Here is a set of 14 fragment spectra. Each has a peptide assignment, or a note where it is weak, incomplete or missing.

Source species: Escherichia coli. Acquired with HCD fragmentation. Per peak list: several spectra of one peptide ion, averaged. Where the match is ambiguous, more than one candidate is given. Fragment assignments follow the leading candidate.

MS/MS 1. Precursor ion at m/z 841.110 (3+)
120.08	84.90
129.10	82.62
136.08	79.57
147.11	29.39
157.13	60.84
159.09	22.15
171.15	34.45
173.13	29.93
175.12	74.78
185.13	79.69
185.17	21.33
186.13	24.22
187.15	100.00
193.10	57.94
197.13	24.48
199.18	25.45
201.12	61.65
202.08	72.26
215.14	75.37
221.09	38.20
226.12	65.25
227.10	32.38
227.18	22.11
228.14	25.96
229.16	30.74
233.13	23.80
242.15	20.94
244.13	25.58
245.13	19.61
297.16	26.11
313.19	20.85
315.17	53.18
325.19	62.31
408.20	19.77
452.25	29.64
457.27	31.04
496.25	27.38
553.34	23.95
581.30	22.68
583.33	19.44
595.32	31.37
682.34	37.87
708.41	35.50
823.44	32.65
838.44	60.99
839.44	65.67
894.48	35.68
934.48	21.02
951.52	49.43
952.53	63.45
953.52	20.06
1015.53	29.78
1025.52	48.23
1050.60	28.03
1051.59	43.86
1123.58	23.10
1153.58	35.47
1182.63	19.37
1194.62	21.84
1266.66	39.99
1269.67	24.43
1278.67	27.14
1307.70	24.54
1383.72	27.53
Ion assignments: 175.12 y1, 1278.67 y11, 215.14 b2, 839.44 y15-NH3++, 197.13 b2-H2O, 187.15 a2, 136.08 imm(Y)
Sequence: TIVDVLDATTTLYN(+0.98)AKQELANAR (low); else TIVDVLDATTTLYNAKQELAN(+0.98)AR (very low)
Positional isomers that this scan does not fully resolve.

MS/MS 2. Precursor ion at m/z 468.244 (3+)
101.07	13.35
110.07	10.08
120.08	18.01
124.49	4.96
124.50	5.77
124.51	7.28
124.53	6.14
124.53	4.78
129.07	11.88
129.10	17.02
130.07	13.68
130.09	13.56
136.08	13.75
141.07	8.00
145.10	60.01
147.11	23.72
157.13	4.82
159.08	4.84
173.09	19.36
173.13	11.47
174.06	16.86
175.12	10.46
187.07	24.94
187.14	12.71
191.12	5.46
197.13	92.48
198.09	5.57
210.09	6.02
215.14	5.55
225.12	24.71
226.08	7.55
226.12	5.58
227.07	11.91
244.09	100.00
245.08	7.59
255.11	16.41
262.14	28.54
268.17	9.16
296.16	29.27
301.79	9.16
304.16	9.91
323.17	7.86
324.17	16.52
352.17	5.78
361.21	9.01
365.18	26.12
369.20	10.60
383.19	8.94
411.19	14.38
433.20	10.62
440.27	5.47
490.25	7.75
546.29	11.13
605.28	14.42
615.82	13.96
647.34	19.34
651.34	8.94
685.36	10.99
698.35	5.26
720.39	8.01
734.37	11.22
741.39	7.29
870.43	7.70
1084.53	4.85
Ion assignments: 147.11 y1, 262.14 y2, 361.21 y3, 490.25 y4, 605.28 y5, 615.82 y10++, 651.34 y11++, 173.09 b2, 685.36 b6, 129.10 y1-H2O, 130.09 y1-NH3, 268.17 b3-H2O, 145.10 a2, 101.07 imm(Q)
Sequence: TALRDQIDEVDK (high)

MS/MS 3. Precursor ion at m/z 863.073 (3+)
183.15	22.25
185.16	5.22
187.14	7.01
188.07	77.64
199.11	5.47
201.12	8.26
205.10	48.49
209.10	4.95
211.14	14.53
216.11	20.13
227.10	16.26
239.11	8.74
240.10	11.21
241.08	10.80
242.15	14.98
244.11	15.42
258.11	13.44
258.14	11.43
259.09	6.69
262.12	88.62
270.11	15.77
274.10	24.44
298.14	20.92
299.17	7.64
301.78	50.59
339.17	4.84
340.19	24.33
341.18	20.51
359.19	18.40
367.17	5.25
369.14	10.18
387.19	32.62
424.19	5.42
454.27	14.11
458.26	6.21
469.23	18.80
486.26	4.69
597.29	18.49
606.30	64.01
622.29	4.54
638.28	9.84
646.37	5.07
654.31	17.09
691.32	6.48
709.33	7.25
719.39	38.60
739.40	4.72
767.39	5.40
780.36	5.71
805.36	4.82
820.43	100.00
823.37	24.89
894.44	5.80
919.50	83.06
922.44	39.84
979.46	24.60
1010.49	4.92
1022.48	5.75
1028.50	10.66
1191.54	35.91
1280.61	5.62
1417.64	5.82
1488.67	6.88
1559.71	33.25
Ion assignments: 205.10 y1, 262.12 y2, 1028.50 y9, 239.11 b2, 367.17 b4, 424.19 b5, 622.29 b7, 709.33 b8, 823.37 b9, 922.44 b10, 979.46 b11, 1191.54 b13, 1417.64 b15, 1488.67 b16, 1559.71 b17, 780.36 b17++, 244.11 y2-H2O, 1010.49 y9-H2O, 691.32 b8-H2O, 805.36 b9-H2O, 894.44 a10, 270.11 GPD internal, 298.14 PEA internal, 299.17 QGL internal, 340.19 PIE internal, 469.23 PIEE internal, 597.29 PIEEQ internal, 654.31 PIEEQG internal
Sequence: THGAGPTSNVGPDPEAAPIEEQGLGW (high)

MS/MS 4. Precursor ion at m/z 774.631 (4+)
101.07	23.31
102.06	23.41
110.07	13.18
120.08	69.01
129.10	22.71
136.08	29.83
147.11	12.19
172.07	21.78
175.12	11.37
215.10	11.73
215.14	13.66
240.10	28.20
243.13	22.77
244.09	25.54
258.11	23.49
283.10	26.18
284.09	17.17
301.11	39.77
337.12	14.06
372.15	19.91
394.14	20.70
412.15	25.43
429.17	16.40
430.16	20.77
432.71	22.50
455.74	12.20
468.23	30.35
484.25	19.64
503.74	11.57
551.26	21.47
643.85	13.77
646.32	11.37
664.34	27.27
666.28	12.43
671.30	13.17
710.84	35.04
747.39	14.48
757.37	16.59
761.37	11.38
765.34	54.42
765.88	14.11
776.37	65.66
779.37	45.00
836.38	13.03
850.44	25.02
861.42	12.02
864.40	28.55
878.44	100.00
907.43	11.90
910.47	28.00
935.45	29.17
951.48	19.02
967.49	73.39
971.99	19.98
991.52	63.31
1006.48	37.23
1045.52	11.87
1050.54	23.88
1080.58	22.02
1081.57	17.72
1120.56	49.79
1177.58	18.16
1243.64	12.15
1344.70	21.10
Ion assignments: 147.11 y1, 910.47 y9, 455.74 y9++, 967.49 y10, 484.25 y10++, 1080.58 y11, 1243.64 y12, 1344.70 y13, 850.44 y17++, 971.99 y19++, 1045.52 y20++, 765.34 b6, 864.40 b7, 432.71 b7++, 935.45 b8, 468.23 b8++, 1006.48 b9, 503.74 b9++, 129.10 y1-H2O, 664.34 y13-NH3++, 301.11 DQG internal, 372.15 DQGA internal, 101.07 imm(Q), 102.06 imm(E), 110.07 imm(H), 120.08 imm(F), 136.08 imm(Y), 1081.57 y11 isotope
Sequence: TRC(+57.02)AFEVAAFDQGAQVTYIGPSGSQIGHK (fairly high)

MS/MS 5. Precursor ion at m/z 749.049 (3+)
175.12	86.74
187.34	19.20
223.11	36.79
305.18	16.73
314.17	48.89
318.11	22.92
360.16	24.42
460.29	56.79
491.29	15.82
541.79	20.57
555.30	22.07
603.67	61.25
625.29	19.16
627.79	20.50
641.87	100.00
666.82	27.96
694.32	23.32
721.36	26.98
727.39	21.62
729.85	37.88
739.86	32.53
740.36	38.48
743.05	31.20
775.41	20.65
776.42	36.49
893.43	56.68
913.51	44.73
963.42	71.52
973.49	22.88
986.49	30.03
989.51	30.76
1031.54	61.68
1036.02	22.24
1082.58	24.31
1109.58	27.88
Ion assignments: 175.12 y1, 460.29 y4, 913.51 y8, 641.87 y11++, 776.42 y14++, 694.32 b6, 963.42 b9, 666.82 b12++, 893.43 b16++, 986.49 b18++, 1036.02 b19++, 989.51 y18-NH3++, 223.11 a2, 743.05 parent-H2O+++
Sequence: SYGETRPGN(+0.98)NVRPQLDSVVR (fairly high)

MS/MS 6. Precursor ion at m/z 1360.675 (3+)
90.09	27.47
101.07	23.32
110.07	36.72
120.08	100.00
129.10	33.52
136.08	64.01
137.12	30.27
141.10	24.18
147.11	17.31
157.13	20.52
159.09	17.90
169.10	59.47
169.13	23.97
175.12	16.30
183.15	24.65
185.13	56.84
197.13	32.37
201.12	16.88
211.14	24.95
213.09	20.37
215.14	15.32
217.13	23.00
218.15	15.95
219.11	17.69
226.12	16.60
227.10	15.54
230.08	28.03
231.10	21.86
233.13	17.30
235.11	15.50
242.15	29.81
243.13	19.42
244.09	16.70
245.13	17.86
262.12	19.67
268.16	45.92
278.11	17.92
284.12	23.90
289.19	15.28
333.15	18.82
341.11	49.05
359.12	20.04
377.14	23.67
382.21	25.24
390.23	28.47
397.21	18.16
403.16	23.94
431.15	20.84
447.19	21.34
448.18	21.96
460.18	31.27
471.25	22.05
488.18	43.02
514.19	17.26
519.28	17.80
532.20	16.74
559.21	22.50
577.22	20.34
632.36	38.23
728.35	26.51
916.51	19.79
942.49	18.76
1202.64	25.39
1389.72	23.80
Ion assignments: 147.11 y1, 218.15 y2, 289.19 y3, 390.23 y4, 519.28 y5, 632.36 y6, 916.51 y9, 1389.72 y14, 129.10 y1-H2O, 201.12 y2-NH3, 101.07 imm(Q), 120.08 imm(F)
Sequence: TGDDVQKVFQVAKEN(+0.98)N(+0.98)FALPAVN(+0.98)CVGTDSINAVLETAAK (low)

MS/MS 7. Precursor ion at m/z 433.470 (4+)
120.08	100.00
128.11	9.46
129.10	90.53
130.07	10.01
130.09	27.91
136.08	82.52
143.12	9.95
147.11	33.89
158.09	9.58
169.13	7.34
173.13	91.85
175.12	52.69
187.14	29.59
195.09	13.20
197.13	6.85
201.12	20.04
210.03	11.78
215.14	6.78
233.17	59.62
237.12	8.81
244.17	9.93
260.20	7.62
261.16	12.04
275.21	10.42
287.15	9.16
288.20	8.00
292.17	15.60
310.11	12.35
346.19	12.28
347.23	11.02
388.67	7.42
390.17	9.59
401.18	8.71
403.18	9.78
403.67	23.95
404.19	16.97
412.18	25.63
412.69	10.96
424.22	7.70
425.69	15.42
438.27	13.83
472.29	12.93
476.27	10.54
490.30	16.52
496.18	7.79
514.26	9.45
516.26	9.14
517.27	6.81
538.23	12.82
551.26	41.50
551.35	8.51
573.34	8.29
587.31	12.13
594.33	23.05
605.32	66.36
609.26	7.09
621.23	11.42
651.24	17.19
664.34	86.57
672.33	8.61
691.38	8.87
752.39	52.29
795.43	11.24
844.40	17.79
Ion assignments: 147.11 y1, 275.21 y2, 438.27 y3, 551.35 y4, 795.43 y6, 215.14 b2, 672.33 b6, 129.10 y1-H2O, 130.09 y1-NH3, 197.13 b2-H2O, 187.14 a2, 136.08 imm(Y)
Sequence: TLREN(+0.98)GTYN(+0.98)EIYKK (high)

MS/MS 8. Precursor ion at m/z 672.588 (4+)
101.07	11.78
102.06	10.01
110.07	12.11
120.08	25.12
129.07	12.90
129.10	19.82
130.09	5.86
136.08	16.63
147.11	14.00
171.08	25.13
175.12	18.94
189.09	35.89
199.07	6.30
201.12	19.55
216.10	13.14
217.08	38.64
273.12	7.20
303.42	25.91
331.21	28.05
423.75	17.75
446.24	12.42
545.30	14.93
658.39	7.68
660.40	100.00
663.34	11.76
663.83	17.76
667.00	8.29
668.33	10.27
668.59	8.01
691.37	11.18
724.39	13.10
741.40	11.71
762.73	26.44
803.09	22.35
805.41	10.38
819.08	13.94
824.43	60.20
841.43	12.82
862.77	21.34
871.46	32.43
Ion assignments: 175.12 y1, 331.21 y3, 446.24 y4, 545.30 y5, 658.39 y6, 660.40 y12++, 691.37 y18+++, 724.39 y19+++, 762.73 y20+++, 824.43 y22+++, 862.77 y23+++, 217.08 b2, 199.07 b2-H2O, 189.09 a2, 668.33 parent-NH3++++, 101.07 imm(Q), 110.07 imm(H), 136.08 imm(Y), 668.59 parent-NH3++++ isotope
Sequence: TN(+0.98)GQDVNM(+15.99)RGYDHRGVLVLVDGVR (low); else TNGQDVN(+0.98)M(+15.99)RGYDHRGVLVLVDGVR (low)
Positional isomers that this scan does not fully resolve.

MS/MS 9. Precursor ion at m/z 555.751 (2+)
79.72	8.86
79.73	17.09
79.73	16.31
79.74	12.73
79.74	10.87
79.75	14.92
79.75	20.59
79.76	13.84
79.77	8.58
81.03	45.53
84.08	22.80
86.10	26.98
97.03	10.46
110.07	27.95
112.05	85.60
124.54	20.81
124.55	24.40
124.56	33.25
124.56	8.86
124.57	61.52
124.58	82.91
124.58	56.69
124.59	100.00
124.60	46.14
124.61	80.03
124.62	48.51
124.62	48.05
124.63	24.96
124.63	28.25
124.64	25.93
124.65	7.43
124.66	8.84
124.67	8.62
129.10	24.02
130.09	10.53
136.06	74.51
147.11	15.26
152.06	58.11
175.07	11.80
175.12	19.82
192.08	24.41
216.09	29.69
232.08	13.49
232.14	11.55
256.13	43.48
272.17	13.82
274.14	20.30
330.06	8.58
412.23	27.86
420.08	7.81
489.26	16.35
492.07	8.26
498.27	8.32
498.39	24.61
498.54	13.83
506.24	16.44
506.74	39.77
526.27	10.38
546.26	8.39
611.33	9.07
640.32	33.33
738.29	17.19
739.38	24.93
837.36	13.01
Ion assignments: 175.12 y1, 232.14 y2, 738.29 y6, 837.36 y7, 175.07 b2, 274.14 b3, 412.23 y4-H3PO4, 526.27 y5-H3PO4, 640.32 y6-H3PO4, 739.38 y7-H3PO4, 256.13 b3-H2O
Sequence: SSVVNNPT(+79.97)GR (fairly high)

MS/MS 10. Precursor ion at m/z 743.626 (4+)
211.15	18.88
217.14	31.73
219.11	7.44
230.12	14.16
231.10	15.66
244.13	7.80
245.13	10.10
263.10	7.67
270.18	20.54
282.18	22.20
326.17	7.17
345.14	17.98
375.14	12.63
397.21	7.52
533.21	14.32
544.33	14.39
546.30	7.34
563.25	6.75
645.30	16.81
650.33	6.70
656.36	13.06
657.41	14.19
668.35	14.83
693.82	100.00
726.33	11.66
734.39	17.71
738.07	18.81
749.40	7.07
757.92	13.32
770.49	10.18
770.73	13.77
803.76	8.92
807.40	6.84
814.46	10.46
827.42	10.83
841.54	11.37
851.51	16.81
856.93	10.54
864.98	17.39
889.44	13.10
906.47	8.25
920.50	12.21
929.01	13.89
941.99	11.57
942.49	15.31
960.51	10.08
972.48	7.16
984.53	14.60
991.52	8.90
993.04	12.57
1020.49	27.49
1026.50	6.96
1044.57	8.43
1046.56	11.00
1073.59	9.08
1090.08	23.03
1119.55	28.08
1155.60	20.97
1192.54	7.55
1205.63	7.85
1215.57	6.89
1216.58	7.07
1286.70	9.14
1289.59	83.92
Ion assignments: 851.51 y7, 1046.56 y20++, 1090.08 y21++, 1155.60 y22++, 770.73 y22+++, 803.76 y23+++, 230.12 b3, 345.14 b4, 563.25 b6
Sequence: TGADFAVMSGGGIRDSIEAGDISYKNVLK (fairly high)

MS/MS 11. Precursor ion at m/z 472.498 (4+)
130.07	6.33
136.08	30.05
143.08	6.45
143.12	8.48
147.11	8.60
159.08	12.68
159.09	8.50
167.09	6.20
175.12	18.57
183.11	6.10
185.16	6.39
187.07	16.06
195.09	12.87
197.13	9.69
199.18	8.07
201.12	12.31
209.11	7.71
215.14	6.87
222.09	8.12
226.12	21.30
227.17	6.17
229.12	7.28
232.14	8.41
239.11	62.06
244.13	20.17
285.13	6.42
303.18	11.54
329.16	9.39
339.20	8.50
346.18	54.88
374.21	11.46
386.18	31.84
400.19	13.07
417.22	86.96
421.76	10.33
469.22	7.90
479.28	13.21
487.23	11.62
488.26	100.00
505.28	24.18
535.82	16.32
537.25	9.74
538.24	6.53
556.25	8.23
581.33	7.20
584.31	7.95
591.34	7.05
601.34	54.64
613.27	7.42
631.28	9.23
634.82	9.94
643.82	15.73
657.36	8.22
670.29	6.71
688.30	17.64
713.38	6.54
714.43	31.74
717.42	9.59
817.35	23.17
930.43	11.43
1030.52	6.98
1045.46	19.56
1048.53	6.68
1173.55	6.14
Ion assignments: 346.18 y3, 417.22 y4, 209.11 y4++, 488.26 y5, 601.34 y6, 714.43 y7, 421.76 y8++, 479.28 y9++, 535.82 y10++, 657.36 y13++, 239.11 b2, 386.18 b3, 487.23 b4, 631.28 b6, 688.30 b7, 817.35 b8, 930.43 b9, 1045.46 b10, 1173.55 b11, 643.82 b12++, 329.16 y3-NH3, 400.19 y4-NH3, 584.31 y6-NH3, 591.34 y11-H2O++, 469.22 b4-H2O, 556.25 b5-H2O, 613.27 b6-H2O, 670.29 b7-H2O, 634.82 b12-H2O++, 143.08 AA internal, 159.08 GE-CO internal, 187.07 GE internal, 199.18 LL-CO internal, 201.12 LD-CO internal, 227.17 LL internal, 229.12 LD internal, 244.13 DK internal, 285.13 HF internal
Sequence: THFTSGGELDKLLAAGRN (high)

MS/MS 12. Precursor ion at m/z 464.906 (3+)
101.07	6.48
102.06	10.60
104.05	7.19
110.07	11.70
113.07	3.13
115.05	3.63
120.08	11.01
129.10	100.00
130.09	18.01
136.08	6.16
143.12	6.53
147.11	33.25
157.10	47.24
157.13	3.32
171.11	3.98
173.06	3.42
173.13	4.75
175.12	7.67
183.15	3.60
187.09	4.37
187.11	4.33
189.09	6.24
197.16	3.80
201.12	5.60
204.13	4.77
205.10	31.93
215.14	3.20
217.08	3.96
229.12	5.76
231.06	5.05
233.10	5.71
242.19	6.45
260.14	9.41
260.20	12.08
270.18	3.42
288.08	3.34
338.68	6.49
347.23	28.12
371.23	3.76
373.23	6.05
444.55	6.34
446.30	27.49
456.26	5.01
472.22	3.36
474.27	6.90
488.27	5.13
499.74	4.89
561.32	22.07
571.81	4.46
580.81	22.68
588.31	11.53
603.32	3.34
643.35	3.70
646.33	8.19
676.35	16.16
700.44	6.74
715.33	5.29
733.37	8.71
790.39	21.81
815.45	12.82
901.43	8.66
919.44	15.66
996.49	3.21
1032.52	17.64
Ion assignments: 147.11 y1, 260.20 y2, 347.23 y3, 446.30 y4, 561.32 y5, 676.35 y6, 338.68 y6++, 733.37 y7, 790.39 y8, 919.44 y9, 1032.52 y10, 580.81 y11++, 646.33 y12++, 233.10 b2, 474.27 b4, 603.32 b5, 129.10 y1-H2O, 130.09 y1-NH3, 242.19 y2-H2O, 215.14 y4-NH3++, 901.43 y9-H2O, 571.81 y11-H2O++, 456.26 b4-H2O, 205.10 a2, 115.05 GG internal, 173.06 GN(+0.98) internal, 173.13 SL-CO internal, 187.11 VS internal, 201.12 SL internal, 231.06 N(+0.98)D internal, 260.14 MK internal, 288.08 GN(+0.98)D internal, 371.23 KLE internal, 373.23 MKL internal, 102.06 imm(E), 104.05 imm(M)
Sequence: TMKLEGGN(+0.98)DVSLK (high)

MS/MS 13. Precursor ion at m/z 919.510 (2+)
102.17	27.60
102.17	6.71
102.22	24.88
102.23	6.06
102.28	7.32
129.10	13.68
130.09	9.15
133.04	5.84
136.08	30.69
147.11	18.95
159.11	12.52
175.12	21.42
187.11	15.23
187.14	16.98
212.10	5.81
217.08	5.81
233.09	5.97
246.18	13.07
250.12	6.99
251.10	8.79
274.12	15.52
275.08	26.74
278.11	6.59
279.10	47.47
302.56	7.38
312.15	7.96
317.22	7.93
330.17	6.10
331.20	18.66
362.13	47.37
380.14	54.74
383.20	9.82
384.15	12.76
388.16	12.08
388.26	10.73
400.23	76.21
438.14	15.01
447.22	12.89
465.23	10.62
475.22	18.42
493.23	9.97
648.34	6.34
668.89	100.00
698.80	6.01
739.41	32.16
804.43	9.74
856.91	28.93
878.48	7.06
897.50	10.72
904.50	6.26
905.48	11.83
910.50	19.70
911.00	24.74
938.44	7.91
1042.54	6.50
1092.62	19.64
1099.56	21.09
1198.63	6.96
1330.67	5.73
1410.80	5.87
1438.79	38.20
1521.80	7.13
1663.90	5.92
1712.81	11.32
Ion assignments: 175.12 y1, 400.23 y4, 739.41 y7, 668.89 y12++, 187.11 b2, 1438.79 b13, 1663.90 b16, 383.20 y4-NH3, 878.48 y8-NH3, 1092.62 y10-NH3, 1521.80 y14-NH3, 159.11 a2, 1410.80 a13, 910.50 parent-H2O++, 911.00 parent-NH3++
Sequence: SVLSDNITLRPLEPAGR (fairly high)

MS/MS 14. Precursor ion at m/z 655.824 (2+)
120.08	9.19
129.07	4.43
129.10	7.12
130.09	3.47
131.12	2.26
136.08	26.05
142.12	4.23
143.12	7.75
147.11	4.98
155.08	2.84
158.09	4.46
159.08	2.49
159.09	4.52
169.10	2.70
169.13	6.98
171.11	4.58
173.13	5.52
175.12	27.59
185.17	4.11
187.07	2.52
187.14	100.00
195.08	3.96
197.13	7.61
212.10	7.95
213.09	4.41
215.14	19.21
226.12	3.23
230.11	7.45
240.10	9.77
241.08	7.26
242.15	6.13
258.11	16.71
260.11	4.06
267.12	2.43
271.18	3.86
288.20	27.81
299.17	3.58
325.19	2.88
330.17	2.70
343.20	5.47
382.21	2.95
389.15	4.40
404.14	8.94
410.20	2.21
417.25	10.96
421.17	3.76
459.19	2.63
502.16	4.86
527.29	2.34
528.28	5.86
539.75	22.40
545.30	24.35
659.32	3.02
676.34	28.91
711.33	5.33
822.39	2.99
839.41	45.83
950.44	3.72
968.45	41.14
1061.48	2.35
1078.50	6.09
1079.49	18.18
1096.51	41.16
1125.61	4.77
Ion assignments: 175.12 y1, 288.20 y2, 417.25 y3, 545.30 y4, 676.34 y5, 839.41 y6, 968.45 y7, 1096.51 y8, 215.14 b2, 343.20 b3, 158.09 y1-NH3, 271.18 y2-NH3, 527.29 y4-H2O, 528.28 y4-NH3, 659.32 y5-NH3, 330.17 y5-NH3++, 822.39 y6-NH3, 950.44 y7-H2O, 1078.50 y8-H2O, 1079.49 y8-NH3, 539.75 y8-H2O++, 197.13 b2-H2O, 325.19 b3-H2O, 187.14 a2, 230.11 QE-CO internal, 240.10 QE-H2O internal, 242.15 LQ internal, 258.11 QE internal, 260.11 MQ internal, 389.15 MQE internal, 421.17 QEY internal, 136.08 imm(Y)
Sequence: TLQEYMQEIR (high)